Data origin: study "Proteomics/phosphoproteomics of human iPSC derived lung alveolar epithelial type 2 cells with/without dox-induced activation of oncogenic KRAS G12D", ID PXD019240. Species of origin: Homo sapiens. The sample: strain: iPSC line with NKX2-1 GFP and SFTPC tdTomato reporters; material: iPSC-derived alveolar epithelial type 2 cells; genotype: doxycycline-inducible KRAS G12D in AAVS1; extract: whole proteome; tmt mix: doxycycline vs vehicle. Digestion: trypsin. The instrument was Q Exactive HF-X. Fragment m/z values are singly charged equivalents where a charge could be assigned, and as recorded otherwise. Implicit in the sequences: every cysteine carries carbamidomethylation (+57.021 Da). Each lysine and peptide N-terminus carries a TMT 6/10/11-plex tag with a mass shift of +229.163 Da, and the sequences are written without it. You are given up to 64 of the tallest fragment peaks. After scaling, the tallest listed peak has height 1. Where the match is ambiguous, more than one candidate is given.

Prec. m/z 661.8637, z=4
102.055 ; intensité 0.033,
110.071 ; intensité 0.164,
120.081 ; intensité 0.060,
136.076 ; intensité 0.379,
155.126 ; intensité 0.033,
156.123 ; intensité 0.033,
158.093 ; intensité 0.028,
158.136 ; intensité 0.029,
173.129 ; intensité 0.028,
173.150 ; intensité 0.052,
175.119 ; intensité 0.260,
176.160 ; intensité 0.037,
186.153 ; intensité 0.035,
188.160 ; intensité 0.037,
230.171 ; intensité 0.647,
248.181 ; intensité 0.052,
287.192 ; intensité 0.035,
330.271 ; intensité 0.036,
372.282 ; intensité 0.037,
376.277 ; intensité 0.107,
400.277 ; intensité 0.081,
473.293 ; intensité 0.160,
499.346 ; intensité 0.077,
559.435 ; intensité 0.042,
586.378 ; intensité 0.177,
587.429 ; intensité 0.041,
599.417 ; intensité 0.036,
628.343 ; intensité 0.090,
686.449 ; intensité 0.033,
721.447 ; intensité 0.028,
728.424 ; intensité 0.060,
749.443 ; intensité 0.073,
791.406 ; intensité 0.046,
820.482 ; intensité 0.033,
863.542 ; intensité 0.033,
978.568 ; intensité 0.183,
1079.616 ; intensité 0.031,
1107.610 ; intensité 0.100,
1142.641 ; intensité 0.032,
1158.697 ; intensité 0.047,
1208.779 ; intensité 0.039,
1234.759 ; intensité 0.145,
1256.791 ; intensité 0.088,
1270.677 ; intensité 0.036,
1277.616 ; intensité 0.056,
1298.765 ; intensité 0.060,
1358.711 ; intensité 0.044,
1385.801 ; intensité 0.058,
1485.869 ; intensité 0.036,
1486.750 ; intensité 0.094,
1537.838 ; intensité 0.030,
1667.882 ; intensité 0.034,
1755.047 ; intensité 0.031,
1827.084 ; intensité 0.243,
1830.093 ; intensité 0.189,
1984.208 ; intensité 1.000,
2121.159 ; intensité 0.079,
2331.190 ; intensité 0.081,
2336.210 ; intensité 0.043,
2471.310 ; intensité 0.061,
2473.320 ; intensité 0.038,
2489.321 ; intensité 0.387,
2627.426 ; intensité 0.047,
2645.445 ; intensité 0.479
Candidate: KFEDEYSEYLKHNVR 99%
Calculated mass: 2643.4265 Da
Mass error: -0.3 ppm
Intensity explained: 32%
Cleavages seen: 7 of 14
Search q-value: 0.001
Source protein: Peptidyl-prolyl cis-trans isomerase-like 3 (PPIL3, Q9H2H8)
Protein's organism: Homo sapiens
Measured neutral mass: 2643.426 Da
Marked peaks:
- 230.171: tag ion
- 136.076: imm Y
- 175.119: y1
- 978.568: b4
- 110.071: imm H
- 1107.610: b5
- 1486.750: b8
- 120.081: imm F
- 1158.697: y7
- 559.435: a1
- 587.429: b1
- 1270.677: b6
- 863.542: b3
- 102.055: imm E
- 1079.616: a5
- 1537.838: y10
- 158.093: y1-17